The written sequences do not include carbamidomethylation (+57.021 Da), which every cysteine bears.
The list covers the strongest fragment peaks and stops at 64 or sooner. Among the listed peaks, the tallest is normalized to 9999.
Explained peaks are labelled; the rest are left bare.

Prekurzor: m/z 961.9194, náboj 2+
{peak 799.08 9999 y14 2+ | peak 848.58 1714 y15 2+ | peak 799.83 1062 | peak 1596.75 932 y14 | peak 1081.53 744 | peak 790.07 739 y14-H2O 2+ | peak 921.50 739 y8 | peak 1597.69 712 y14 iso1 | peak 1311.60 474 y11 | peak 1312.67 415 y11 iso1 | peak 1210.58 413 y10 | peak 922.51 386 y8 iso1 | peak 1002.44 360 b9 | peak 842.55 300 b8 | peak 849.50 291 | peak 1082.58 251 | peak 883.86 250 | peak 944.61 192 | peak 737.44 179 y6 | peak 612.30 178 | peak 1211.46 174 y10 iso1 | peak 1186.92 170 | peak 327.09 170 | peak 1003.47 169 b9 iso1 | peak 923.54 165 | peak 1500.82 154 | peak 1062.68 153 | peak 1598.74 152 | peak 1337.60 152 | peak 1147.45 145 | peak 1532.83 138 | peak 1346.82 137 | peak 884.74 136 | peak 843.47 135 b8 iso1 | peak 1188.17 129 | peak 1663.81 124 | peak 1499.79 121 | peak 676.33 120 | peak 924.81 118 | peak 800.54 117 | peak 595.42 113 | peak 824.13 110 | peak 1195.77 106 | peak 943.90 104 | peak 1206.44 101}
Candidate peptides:
  LNVPGMTECPSCGEMKL (high, 99%)
Mods: only the fixed ones
Chemical formula: C78H131N21O27S4
Calculated monoisotopic mass: 1921.8406 Da
Error: -8.5 ppm
Share of listed intensity explained: 75%
Cleavages seen: 7 of 16
Source protein: Large ribosomal subunit protein bL32 (rpmF, O34687)
Position in protein: 22-38
Species: Bacillus subtilis

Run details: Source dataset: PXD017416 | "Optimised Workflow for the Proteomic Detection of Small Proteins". Source species: Bacillus subtilis subsp. subtilis str. 168. The sample: strain: 168 trp+; material: cells (intracellular proteins); extract: Arg-C digest; method: LTQ Orbitrap Elite, CID. MS2 fragmentation method: CID. Expect fragment mass errors of up to 0.5 m/z.